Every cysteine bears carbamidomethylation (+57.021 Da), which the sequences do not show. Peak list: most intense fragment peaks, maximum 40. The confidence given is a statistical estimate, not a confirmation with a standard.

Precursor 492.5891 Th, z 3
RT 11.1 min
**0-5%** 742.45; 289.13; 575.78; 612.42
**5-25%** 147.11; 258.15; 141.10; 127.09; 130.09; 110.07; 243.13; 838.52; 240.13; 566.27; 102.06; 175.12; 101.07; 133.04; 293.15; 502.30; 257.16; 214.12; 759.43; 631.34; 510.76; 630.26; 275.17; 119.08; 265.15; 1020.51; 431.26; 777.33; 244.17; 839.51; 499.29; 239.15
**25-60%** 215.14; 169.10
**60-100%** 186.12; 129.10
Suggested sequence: NVIETCKEAGVQK
Confidence: very strong, 99%
Elemental formula: C61H106N18O22S
Share of listed intensity explained: 59%
Bonds covered: 8 of 12
From protein: Sterol-4-alpha-carboxylate 3-dehydrogenase, decarboxylating (NSDHL, Q15738)
Organism: Homo sapiens
Neutral mass: 1474.745 Da
Stretches of unproven order: N1-V2, I3-E4, T5-C6, G10-V11
Peak assignments: 147.11 y1, 275.17 y2, 431.26 y4, 502.30 y5, 631.34 y6, 759.43 y7, 1020.51 y9, 510.76 y9++, 214.12 b2, 129.10 y1-H2O, 130.09 y1-NH3, 257.16 y2-H2O, 258.15 y2-NH3, 566.27 y10-H2O++, 186.12 a2, 101.07 imm(Q), 102.06 imm(E), 133.04 imm(C(cam))

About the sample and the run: Sampled organism(s): Homo sapiens. Recorded for this sample: strain: SW480; material: cells; health: colon carcinoma; treatment: KP1339; extract: cytoplasmic fraction; method: Q Exactive shotgun proteomics. Digestion was done with trypsin. Method used for fragmentation: HCD.